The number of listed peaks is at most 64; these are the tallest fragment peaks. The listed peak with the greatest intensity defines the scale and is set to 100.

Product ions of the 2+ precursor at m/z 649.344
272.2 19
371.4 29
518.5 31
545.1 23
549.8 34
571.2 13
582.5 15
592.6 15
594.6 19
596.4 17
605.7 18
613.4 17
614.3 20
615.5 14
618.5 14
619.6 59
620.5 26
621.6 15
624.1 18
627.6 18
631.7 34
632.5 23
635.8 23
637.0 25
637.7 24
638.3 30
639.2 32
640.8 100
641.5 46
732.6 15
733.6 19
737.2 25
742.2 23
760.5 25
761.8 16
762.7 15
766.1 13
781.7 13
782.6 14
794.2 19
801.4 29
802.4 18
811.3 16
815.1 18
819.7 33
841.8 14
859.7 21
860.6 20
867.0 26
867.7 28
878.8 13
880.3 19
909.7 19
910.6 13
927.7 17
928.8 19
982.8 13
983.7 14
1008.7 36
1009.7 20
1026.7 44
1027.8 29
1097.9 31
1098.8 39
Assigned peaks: 640.8 precursor-H2O^2, 619.6 y5, 1026.7 b9, 1008.7 b9-H2O, 819.7 y7, 1097.9 y9, 518.5 y4, 1027.8 b9 13C, 371.4 y3, 620.5 y5 13C, 1009.7 b9-H2O 13C, 272.2 y2, 927.7 b8, 732.6 y6, 982.8 y8
Proposed sequence: SLDYSLTFVPR, 0.99
PTMs: none
Elemental formula: C60H92N14O18
Monoisotopic mass: 1296.6714 Da
Share of listed intensity explained: 33%
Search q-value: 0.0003
Precursor neutral mass: 1296.673 Da

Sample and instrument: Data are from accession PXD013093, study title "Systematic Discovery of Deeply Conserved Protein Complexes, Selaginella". Sample: Selaginella moellendorffii. Proteins were cut into peptides with trypsin. Which instrument? Orbitrap Fusion Lumos. Expect fragment mass errors of up to 0.5 m/z.